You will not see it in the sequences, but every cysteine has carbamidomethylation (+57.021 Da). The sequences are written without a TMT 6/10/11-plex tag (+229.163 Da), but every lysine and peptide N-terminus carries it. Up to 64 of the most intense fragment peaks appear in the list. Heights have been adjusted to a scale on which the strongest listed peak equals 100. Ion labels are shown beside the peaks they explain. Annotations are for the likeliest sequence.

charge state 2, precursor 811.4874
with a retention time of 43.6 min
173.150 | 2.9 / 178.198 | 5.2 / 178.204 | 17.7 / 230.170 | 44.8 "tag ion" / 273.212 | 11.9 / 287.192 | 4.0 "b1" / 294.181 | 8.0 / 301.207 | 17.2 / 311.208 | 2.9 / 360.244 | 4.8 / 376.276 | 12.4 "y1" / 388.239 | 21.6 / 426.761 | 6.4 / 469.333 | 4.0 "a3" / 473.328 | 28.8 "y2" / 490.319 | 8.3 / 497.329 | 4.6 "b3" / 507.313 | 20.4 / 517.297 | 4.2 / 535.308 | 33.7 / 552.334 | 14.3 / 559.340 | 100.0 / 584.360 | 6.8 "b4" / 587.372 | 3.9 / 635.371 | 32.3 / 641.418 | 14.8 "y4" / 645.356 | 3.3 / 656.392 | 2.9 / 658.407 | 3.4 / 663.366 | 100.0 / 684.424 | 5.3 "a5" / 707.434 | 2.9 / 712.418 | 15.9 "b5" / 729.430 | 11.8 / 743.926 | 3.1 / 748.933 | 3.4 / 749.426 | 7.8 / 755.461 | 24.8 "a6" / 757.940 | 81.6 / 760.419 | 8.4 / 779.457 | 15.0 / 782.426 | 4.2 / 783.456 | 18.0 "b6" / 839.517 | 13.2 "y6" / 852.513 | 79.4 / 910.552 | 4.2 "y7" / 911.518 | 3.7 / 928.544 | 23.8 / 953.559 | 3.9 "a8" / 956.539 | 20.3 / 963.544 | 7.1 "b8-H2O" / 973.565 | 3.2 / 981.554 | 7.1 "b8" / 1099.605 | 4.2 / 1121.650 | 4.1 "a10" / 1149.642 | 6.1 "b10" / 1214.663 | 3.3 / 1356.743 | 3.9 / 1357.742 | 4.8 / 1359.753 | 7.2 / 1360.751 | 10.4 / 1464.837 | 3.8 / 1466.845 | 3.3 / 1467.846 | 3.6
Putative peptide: GPLSQAPTPAPK (0.99)
PTMs: only the fixed ones
Formula: C68[13C]8H126N16[15N]2O20
Mass error: -0.1 ppm
Backbone bonds with an ion: 8 of 11
From protein: Zyxin (Zyx, Q62523)
Observed mass: 1620.960 Da
Residues the ladder does not order: P2-L3, P7-T8, P9-A10

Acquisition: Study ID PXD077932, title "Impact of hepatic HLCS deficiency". Sample organism: Mus musculus. Conditions of this sample: run type: fraction series; material: liver; genotype: Hlcs floxed; time: 24 h fasted; tmt mix: eGFP-injected control and iCre-injected Hlcs liver knockout; fraction: 7. The digesting enzyme was trypsin. Instrument: Orbitrap Fusion Lumos, HCD.